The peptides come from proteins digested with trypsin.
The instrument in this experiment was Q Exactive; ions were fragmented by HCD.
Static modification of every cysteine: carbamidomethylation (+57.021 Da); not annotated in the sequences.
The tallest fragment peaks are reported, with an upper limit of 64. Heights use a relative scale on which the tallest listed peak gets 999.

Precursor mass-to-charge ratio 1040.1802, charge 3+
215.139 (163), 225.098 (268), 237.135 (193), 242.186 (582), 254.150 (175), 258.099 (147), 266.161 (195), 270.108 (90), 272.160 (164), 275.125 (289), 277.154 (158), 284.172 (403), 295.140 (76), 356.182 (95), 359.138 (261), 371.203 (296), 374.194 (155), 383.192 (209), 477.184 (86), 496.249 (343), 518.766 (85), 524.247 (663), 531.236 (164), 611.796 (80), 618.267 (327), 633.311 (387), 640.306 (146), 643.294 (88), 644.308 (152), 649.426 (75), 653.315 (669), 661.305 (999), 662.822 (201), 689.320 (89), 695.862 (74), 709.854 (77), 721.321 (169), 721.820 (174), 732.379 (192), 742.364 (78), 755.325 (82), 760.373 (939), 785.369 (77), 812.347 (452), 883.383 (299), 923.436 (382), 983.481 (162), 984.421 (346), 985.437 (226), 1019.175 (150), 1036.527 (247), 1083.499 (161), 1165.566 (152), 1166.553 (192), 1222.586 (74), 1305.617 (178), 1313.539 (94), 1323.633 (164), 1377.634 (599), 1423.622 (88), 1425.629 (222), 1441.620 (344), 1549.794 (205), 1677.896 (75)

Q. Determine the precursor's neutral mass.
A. Applying (m/z − 1.00728) × 3 yields 3117.519 Da.

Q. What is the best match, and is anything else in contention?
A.
1) ALSDHHVYLEGTLLKPNM(+15.99)VTAGHSCSHK [confident, 99%]

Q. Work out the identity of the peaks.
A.
  284.172 y2
  371.203 y3
  531.236 y4
  618.267 y5
  755.325 y6
  812.347 y7
  883.383 y8
  1083.499 y10
  1441.620 y13
  721.321 y13^2
  785.369 y14^2
  272.160 b3
  524.247 b5
  661.305 b6
  760.373 b7
  923.436 b8
  1036.527 b9
  518.766 b9^2
  1165.566 b10
  1222.586 b11
  611.796 b11^2
  1323.633 b12
  1549.794 b14
  1677.896 b15
  266.161 y2-H2O
  1377.634 y13-CH4SO
  1423.622 y13-H2O
  689.320 y13-CH4SO^2
  254.150 b3-H2O
  643.294 b6-H2O
  742.364 b7-H2O
  1305.617 b12-H2O
  653.315 b12-H2O^2
  709.854 b13-H2O^2
  496.249 a5
  633.311 a6
  732.379 a7
  215.139 internal TL
  225.098 internal HS
  237.135 internal HV
  242.186 internal LK
  275.125 internal HH
  277.154 internal YL
  359.138 internal PNM(+15.99)
  374.194 internal HHV
  477.184 internal SDHH
  721.820 y13^2 iso1

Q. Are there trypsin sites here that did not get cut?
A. Zero.

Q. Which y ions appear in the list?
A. y2, y3, y4, y5, y6, y7, y8, y10, y13 and y14.

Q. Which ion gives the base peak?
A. m/z 661.305 is labelled b6, which refers to the first 6 residues (ALSDHH), charge 1+.